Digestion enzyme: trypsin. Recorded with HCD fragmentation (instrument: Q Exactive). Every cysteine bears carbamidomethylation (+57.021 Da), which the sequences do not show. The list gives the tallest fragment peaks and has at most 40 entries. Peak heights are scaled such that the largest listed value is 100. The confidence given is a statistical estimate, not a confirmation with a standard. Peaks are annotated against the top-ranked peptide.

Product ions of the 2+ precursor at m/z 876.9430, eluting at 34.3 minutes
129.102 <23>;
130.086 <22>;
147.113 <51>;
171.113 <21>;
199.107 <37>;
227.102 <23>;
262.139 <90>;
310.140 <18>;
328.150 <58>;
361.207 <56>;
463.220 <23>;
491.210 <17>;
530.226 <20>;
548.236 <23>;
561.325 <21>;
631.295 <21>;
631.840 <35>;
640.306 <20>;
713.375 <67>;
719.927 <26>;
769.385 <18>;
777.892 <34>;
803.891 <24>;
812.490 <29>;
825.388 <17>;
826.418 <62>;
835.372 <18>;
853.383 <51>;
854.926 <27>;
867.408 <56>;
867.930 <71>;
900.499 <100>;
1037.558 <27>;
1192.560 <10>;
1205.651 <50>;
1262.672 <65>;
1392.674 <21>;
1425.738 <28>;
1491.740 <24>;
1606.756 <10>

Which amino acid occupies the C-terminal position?
The residue is lysine (K).

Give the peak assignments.
- 129.102: y1-H2O
- 130.086: y1-NH3
- 147.113: y1
- 171.113: a2
- 199.107: b2
- 227.102: internal PE
- 262.139: y2
- 310.140: b3-H2O
- 328.150: b3
- 361.207: y3
- 463.220: a4
- 491.210: b4
- 530.226: b5-H2O
- 548.236: b5
- 561.325: y5
- 631.295: b12-H2O 2+
- 631.840: y12 2+
- 640.306: b12 2+
- 713.375: y13 2+
- 769.385: y14-NH3 2+
- 777.892: y14 2+
- 803.891: b15 2+
- 825.388: a8
- 826.418: y15 2+
- 835.372: b8-H2O
- 853.383: b8
- 867.930: precursor-H2O 2+
- 900.499: y8
- 1037.558: y9
- 1192.560: b11
- 1205.651: y11
- 1262.672: y12
- 1392.674: b13
- 1425.738: y13
- 1491.740: b14
- 1606.756: b15

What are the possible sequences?
TPEYGPAHPIESIVDK (confidence 99%)